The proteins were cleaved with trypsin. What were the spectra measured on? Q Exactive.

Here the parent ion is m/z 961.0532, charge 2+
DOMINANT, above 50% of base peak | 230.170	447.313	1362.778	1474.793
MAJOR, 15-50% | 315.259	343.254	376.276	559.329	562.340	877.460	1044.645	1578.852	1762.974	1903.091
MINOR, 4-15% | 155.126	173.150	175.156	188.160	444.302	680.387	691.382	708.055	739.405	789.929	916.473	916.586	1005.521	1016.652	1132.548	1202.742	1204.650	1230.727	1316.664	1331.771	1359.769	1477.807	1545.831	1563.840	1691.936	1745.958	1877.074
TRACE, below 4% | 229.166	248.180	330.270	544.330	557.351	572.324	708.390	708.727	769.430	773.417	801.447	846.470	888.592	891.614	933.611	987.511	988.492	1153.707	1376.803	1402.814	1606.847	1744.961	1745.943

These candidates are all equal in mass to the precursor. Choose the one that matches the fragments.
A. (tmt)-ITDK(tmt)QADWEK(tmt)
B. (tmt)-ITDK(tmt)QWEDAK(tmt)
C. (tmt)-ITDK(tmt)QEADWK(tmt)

Best fit: B
The b and y ion matches total 16 for A, 22 for B and 17 for C.

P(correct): 99%
Ions assigned: y1 = 376.276, y2 = 447.313, y3 = 562.340, y4 = 691.382, y5 = 877.460, y6 = 1005.521, y7 = 1362.778, y8 = 1477.807, y8^2+ = 739.405, y9 = 1578.852, y9^2+ = 789.929, b1 = 343.254, b2 = 444.302, b3 = 559.329, b4 = 916.586, b5 = 1044.645, b6 = 1230.727, b7 = 1359.769, b7^2+ = 680.387, b8 = 1474.793, b9 = 1545.831, b9^2+ = 773.417, y3-H2O = 544.330, y6-H2O = 987.511, y6-NH3 = 988.492, a1 = 315.259, a4 = 888.592, a5 = 1016.652, a7 = 1331.771, int K(tmt)QWE = 801.447, whole tag = 230.170